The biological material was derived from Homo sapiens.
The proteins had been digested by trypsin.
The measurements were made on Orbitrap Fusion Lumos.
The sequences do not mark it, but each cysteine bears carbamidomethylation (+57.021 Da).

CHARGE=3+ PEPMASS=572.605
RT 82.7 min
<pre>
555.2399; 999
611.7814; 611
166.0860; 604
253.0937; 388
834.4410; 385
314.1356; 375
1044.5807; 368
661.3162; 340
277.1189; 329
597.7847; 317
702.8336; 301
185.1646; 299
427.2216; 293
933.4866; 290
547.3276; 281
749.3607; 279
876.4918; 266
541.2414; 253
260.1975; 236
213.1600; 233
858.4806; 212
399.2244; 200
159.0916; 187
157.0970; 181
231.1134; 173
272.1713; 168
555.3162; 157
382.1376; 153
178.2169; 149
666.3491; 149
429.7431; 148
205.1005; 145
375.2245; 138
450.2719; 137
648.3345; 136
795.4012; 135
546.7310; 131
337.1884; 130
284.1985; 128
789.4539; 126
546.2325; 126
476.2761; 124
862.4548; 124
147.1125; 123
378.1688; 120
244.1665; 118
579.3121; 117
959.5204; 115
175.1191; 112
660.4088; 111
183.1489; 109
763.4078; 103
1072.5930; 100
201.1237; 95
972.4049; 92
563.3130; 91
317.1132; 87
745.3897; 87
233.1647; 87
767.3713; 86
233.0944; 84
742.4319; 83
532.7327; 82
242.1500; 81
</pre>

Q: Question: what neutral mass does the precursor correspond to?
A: 1714.793 Da, which is the difference m/z − 1.00728 multiplied by 3.

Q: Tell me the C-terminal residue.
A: It is phenylalanine (F).

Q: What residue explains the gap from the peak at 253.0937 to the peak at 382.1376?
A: The gap comes to 129.0439. The residue that fits is glutamate (E), residue mass 129.0426.

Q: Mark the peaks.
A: b9(2+) = 555.2399 | b10(2+) = 611.7814 | y1 = 166.0860 | b2 = 253.0937 | b11(2+) = 661.3162 | y2-17 = 277.1189 | b12-18(2+) = 702.8336 | b3 = 382.1376 | b9-17(2+) = 546.7310 | b9-18(2+) = 546.2325 | y3-17 = 378.1688 | b8 = 972.4049

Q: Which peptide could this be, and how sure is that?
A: DHEKDAFEHIVTQF
Probability correct: 0.99

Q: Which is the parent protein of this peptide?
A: Nicotinamide phosphoribosyltransferase (NAMPT, P43490), residues 256 to 269.

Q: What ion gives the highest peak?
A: The identity of the m/z 555.2399 peak is b9(2+): the first 9 residues (DHEKDAFEH), charge 2+.

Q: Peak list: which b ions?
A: b2, b3, b8, b9, b10 and b11.